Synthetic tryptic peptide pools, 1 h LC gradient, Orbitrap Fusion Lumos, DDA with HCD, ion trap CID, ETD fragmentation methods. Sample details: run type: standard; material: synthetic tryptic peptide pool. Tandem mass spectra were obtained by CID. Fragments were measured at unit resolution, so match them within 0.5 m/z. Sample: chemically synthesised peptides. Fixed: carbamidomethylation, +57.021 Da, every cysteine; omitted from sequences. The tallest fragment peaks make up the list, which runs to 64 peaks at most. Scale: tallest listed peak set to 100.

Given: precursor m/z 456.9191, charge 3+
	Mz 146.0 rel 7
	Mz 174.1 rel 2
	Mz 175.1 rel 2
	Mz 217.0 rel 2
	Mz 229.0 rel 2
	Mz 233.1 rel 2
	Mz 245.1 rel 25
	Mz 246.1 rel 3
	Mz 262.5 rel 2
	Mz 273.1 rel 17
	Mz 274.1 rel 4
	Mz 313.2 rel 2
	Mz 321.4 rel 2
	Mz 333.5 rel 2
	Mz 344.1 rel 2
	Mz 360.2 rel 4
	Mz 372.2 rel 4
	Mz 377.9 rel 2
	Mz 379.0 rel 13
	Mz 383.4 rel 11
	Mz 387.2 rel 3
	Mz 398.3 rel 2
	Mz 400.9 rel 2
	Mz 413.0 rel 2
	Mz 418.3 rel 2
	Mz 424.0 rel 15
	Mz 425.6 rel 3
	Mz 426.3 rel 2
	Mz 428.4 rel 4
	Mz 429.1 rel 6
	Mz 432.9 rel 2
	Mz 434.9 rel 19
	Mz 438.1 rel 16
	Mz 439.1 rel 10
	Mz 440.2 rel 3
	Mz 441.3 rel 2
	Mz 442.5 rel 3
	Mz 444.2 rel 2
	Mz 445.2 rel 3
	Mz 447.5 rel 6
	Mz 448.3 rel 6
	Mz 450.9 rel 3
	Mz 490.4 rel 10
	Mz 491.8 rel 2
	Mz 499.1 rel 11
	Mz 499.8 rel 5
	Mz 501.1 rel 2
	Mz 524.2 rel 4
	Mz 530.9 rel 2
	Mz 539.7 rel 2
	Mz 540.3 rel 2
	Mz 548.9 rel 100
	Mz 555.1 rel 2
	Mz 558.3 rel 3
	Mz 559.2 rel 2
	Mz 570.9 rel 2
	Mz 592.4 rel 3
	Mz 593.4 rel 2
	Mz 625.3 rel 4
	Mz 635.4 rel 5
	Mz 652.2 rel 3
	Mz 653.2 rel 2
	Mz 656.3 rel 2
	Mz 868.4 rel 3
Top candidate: (+26.02)-VFVEGWTHLVR
Probability: 55%
Identified fragments:
	Mz 146.0 rel 7 label n/a
	Mz 174.1 rel 2 label n/a
	Mz 175.1 rel 2 label n/a
	Mz 217.0 rel 2 label n/a
	Mz 229.0 rel 2 label n/a
	Mz 233.1 rel 2 label n/a
	Mz 245.1 rel 25 label a2
	Mz 246.1 rel 3 label n/a
	Mz 262.5 rel 2 label n/a
	Mz 273.1 rel 17 label b2
	Mz 274.1 rel 4 label n/a
	Mz 313.2 rel 2 label n/a
	Mz 321.4 rel 2 label n/a
	Mz 333.5 rel 2 label n/a
	Mz 344.1 rel 2 label n/a
	Mz 360.2 rel 4 label n/a
	Mz 372.2 rel 4 label b3
	Mz 377.9 rel 2 label n/a
	Mz 379.0 rel 13 label n/a
	Mz 383.4 rel 11 label n/a
	Mz 387.2 rel 3 label y3
	Mz 398.3 rel 2 label n/a
	Mz 400.9 rel 2 label n/a
	Mz 413.0 rel 2 label n/a
	Mz 418.3 rel 2 label n/a
	Mz 424.0 rel 15 label n/a
	Mz 425.6 rel 3 label n/a
	Mz 426.3 rel 2 label n/a
	Mz 428.4 rel 4 label n/a
	Mz 429.1 rel 6 label n/a
	Mz 432.9 rel 2 label n/a
	Mz 434.9 rel 19 label y7^2
	Mz 438.1 rel 16 label n/a
	Mz 439.1 rel 10 label n/a
	Mz 440.2 rel 3 label n/a
	Mz 441.3 rel 2 label n/a
	Mz 442.5 rel 3 label n/a
	Mz 444.2 rel 2 label n/a
	Mz 445.2 rel 3 label n/a
	Mz 447.5 rel 6 label n/a
	Mz 448.3 rel 6 label n/a
	Mz 450.9 rel 3 label n/a
	Mz 490.4 rel 10 label y8-18^2
	Mz 491.8 rel 2 label n/a
	Mz 499.1 rel 11 label y8^2
	Mz 499.8 rel 5 label n/a
	Mz 501.1 rel 2 label n/a
	Mz 524.2 rel 4 label y4
	Mz 530.9 rel 2 label n/a
	Mz 539.7 rel 2 label n/a
	Mz 540.3 rel 2 label n/a
	Mz 548.9 rel 100 label y9^2
	Mz 555.1 rel 2 label n/a
	Mz 558.3 rel 3 label b5
	Mz 559.2 rel 2 label n/a
	Mz 570.9 rel 2 label n/a
	Mz 592.4 rel 3 label n/a
	Mz 593.4 rel 2 label n/a
	Mz 625.3 rel 4 label y5
	Mz 635.4 rel 5 label n/a
	Mz 652.2 rel 3 label n/a
	Mz 653.2 rel 2 label n/a
	Mz 656.3 rel 2 label n/a
	Mz 868.4 rel 3 label y7